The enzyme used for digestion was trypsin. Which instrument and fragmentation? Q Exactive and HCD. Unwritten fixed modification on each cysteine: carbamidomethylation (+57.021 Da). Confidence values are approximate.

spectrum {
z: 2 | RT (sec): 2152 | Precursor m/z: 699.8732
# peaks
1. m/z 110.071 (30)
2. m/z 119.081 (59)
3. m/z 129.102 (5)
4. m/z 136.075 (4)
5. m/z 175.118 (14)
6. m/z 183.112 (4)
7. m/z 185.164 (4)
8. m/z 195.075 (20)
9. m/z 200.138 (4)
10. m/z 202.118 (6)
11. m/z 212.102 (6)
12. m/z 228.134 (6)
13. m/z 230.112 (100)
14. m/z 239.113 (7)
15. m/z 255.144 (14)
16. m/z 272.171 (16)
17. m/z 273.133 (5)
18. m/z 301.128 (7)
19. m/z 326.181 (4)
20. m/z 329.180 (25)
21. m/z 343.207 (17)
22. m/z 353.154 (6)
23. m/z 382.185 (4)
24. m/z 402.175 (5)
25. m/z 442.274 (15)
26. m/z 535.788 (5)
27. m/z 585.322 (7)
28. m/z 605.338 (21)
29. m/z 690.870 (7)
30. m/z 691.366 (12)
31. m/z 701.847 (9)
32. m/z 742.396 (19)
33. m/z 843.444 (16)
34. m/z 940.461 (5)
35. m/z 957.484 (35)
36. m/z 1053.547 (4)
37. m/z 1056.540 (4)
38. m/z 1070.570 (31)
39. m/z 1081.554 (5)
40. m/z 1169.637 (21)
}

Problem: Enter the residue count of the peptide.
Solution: Its length is 12 residues.

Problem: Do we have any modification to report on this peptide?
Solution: None.

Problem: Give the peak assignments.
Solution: H immonium at 110.071 | Y immonium at 136.075 | y(1) at 175.118 | int QV-CO at 200.138 | a(2) at 202.118 | b(2)-H2O at 212.102 | int QV at 228.134 | b(2) at 230.112 | int TH at 239.113 | y(2)-NH3 at 255.144 | y(2) at 272.171 | int HY-CO at 273.133 | int HY at 301.128 | y(3)-NH3 at 326.181 | b(3) at 329.180 | y(3) at 343.207 | int NTH at 353.154 | int THY at 402.175 | y(9)²⁺ at 535.788 | y(10)²⁺ at 585.322 | y(5) at 605.338 | parent-H2O²⁺ at 690.870 | parent-NH3²⁺ at 691.366 | y(6) at 742.396 | y(7) at 843.444 | y(9)-NH3 at 1053.547 | b(9) at 1056.540 | y(9) at 1070.570 | y(10) at 1169.637

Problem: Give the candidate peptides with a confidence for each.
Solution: TQVLNTHYVAPR
Confidence in the match: near certain

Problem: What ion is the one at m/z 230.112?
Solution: At m/z 230.112 the ion is b(2), which denotes the first 2 residues (TQ), charge 1+.

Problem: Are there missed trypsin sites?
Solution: It has none.

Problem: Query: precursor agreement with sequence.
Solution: With a calculated m/z of 699.8781, the error comes to -6.9 ppm.